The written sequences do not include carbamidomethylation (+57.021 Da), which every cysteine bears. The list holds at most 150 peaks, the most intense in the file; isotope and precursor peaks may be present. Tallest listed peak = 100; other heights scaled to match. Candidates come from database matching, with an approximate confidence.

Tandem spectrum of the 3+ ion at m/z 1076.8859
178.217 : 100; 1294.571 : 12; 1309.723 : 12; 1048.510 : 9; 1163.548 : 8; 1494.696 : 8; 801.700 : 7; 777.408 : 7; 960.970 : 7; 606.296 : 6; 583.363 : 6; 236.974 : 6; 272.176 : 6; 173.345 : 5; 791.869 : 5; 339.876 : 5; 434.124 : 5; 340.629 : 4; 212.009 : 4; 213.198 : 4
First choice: WLGEQLK[GG]QLVPASGLTVMDLEAEGTCLR (60%)
Measured neutral mass: 3227.636 Da
Assignments: 272.176 -> a2 | 606.296 -> y5 | 1048.510 -> y9 | 1163.548 -> y10 | 1294.571 -> y11 | 1309.723 -> b10 | 1494.696 -> y13

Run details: The specimen is from Homo sapiens. Experimental condition: strain: HEK293T; material: cells; genotype: mysterin wild type overexpression; extract: K-ε-GG ubiquitin remnant peptide enrichment. For digestion, trypsin was used. Instrument: Orbitrap Fusion Lumos; fragmentation: HCD.